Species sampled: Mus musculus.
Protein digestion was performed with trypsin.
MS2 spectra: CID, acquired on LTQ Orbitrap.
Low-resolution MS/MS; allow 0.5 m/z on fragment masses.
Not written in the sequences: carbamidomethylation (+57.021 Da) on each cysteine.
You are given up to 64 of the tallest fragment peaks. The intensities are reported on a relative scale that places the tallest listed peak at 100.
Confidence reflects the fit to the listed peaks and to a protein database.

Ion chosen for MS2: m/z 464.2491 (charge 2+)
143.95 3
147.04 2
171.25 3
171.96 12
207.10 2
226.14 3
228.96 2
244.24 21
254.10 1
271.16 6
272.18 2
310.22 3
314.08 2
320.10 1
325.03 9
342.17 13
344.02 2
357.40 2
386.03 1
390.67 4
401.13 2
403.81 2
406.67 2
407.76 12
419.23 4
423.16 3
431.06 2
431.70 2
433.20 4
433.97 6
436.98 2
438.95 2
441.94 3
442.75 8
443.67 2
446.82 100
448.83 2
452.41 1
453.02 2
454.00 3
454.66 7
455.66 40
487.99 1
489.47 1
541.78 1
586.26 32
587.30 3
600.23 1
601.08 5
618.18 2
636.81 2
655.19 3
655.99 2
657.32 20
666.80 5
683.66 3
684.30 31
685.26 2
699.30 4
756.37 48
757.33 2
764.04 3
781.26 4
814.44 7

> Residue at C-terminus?
Lysine [K].

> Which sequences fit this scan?
(carb)-QVAYIYK [0.85]

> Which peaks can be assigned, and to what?
756.37 (y6), 455.66 (prec-H2O++), 586.26 (y4), 657.32 (y5), 342.17 (b3), 171.96 (b1), 325.03 (b3-NH3), 271.16 (b2), 781.26 (b6), 423.16 (y3), 310.22 (y2), 143.95 (a1), 587.30 (y4 13C), 147.04 (y1), 757.33 (y6 13C)